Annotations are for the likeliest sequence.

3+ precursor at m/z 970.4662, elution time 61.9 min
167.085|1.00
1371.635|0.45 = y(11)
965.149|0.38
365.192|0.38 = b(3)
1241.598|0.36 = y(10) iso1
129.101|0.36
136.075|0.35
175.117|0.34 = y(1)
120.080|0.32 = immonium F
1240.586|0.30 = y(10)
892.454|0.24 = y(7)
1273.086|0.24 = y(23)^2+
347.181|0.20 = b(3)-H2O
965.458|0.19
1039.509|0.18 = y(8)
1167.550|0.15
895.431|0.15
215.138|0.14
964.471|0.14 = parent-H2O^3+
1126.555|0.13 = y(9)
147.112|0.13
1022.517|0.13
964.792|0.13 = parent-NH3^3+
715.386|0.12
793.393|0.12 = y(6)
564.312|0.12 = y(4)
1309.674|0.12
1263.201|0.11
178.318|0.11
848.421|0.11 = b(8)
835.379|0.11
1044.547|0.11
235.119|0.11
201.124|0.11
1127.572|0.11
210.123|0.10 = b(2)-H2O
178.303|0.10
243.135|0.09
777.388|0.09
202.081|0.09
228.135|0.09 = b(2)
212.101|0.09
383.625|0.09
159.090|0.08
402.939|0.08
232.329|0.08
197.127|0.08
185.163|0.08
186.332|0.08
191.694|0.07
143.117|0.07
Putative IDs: {"QVHPDTGISSKAM(+15.99)GIMNSFVNDIFER": "strong"}
Molecular formula: C125H197N35O41S2
Intensity explained: 43%
Bonds covered: 11 of 25
Measured neutral mass: 2908.377 Da
Order taken from the database: Q1-V2, P4-I8, S9-I15, N21-D22, I23-E25

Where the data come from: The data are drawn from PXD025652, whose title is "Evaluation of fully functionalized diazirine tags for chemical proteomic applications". This one is from Homo sapiens. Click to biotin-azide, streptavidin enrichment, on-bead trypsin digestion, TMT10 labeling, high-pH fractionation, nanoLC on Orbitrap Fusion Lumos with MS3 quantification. The sample was digested using trypsin. Acquisition details: instrument Orbitrap Fusion Lumos, fragmentation HCD.